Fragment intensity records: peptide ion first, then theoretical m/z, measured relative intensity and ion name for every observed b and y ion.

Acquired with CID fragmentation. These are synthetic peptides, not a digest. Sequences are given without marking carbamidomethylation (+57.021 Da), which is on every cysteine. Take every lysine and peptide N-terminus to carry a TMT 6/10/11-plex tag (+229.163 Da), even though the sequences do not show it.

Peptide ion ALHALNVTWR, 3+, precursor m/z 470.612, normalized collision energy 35
175.119	2	y1
276.179	100	b3^2
301.207	4	b1
311.697	99	b4^2
361.198	5	y2
368.239	31	b5^2
394.724	2	y6^2
414.291	39	b2
425.261	54	b6^2
430.243	3	y7^2
462.246	21	y3
474.795	7	b7^2
498.772	2	y8^2
525.319	2	b8^2
551.350	25	b3
561.314	20	y4
622.387	10	b4
675.357	64	y5
735.471	2	b5
788.441	24	y6
859.478	11	y7

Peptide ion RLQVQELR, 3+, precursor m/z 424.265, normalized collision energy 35
175.119	11	y1
193.639	1	b1^2
288.203	34	y2
314.211	2	b3^2
363.745	3	b4^2
386.271	3	b1
417.246	6	y3
427.774	5	b5^2
492.295	100	b6^2
499.355	3	b2
545.304	5	y4
548.837	32	b7^2
627.414	2	b3
644.373	2	y5
983.584	1	b6

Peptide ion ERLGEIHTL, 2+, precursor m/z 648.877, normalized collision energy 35
233.150	3	y2
343.213	2	b4^2
359.213	7	b1
370.208	8	y3
407.735	22	b5^2
464.277	11	b6^2
483.293	7	y4
515.314	7	b2
532.806	100	b7^2
583.330	60	b8^2
612.335	3	y5
628.398	6	b3
669.357	2	y6
685.419	4	b4
782.441	3	y7
814.462	48	b5
927.546	30	b6
938.542	7	y8
1064.605	9	b7

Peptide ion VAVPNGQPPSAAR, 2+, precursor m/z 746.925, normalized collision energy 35
329.239	20	b1
400.276	46	b2
497.757	3	y10^2
499.344	52	b3
501.278	2	y5
598.331	19	y6
710.440	2	b5
726.389	1	y7
767.461	2	b6
783.411	3	y8
895.520	22	b7
897.454	3	y9
994.506	100	y10
1093.575	11	y11
1164.612	23	y12
1318.732	3	b12

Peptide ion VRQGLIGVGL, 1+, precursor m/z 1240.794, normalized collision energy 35
485.340	29	b2
571.381	1	y6
613.398	12	b3
628.403	3	y7
670.420	17	b4
756.461	9	y8
783.504	20	b5
896.588	28	b6
912.562	23	y9
953.609	25	b7
1052.678	25	b8
1109.699	100	b9

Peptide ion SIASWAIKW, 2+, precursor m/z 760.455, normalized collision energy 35
317.202	17	b1
430.286	23	b2
501.323	21	b3
510.297	1	y6^2
545.816	2	y7^2
562.355	35	y2
588.355	24	b4
602.358	3	y8^2
658.411	100	b8^2
675.439	21	y3
774.435	10	b5
845.472	27	b6
932.556	15	y5
958.556	27	b7
1019.588	22	y6
1090.625	26	y7
1203.709	8	y8
1315.814	1	b8

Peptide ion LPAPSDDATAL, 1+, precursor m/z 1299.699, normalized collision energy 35
440.307	3	b2
511.344	22	b3
695.429	3	b5
789.362	34	y8
810.456	61	b6
860.400	1	y9
925.483	80	b7
957.452	100	y10
996.520	18	b8
1097.568	26	b9
1168.605	50	b10

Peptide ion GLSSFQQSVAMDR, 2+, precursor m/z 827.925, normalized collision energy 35
290.146	2	y2
400.276	7	b2
403.695	6	y7^2
421.186	2	y3
467.724	3	y8^2
487.308	5	b3
492.223	4	y4
541.258	5	y9^2
574.340	16	b4
591.292	11	y5
628.290	3	y11^2
678.324	13	y6
721.408	19	b5
806.383	100	y7
849.467	17	b6
934.441	15	y8
977.525	11	b7
1064.557	10	b8
1081.510	3	y9
1163.626	19	b9
1168.542	11	y10
1234.663	7	b10
1255.574	31	y11
1365.703	2	b11
1368.658	3	y12
1480.730	35	b12

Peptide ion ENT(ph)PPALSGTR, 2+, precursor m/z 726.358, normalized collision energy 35
359.213	2	b1
473.256	2	b2
654.270	4	b3
701.394	1	y7
798.447	100	y8

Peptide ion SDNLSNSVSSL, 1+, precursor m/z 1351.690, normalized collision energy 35
432.229	30	b2
546.272	21	b3
659.356	37	b4
746.388	26	b5
860.431	53	b6
920.468	3	y9
947.463	82	b7
1046.532	100	b8
1133.564	68	b9
1220.596	41	b10

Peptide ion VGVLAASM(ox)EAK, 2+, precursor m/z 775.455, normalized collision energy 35
329.239	33	b1
376.276	33	y1
447.313	67	y2
485.328	100	b3
598.413	100	b4
669.450	100	b5
740.487	67	b6
810.423	67	y5
881.460	67	y6
952.497	67	y7
1065.581	67	y8
1103.597	33	b9
1221.671	67	y10

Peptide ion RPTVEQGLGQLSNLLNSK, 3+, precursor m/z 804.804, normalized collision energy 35
345.721	1	y4^2
376.276	14	y1
386.271	7	b1
406.745	6	b5^2
463.308	23	y2
470.774	4	b6^2
499.285	9	b7^2
555.827	9	b8^2
559.343	4	y8^2
577.351	72	y3
584.372	11	b3
648.367	47	b10^2
683.440	7	b4
690.435	76	y4
704.909	35	b11^2
708.425	2	y11^2
736.935	1	y12^2
748.425	23	b12^2
812.483	6	b5
861.989	100	b14^2
865.486	1	y14^2
917.562	19	y6
918.531	72	b15^2
940.541	6	b6
975.552	29	b16^2
997.563	5	b7
1004.594	32	y7
1014.070	3	y17^2
1019.068	11	b17^2
1110.647	10	b8
1117.678	9	y8
1167.668	5	b9
1245.736	1	y9
1295.727	6	b10
1302.758	5	y10
1408.811	5	b11
1472.863	1	y12
1495.843	2	b12
1600.922	1	y13
1609.886	1	b13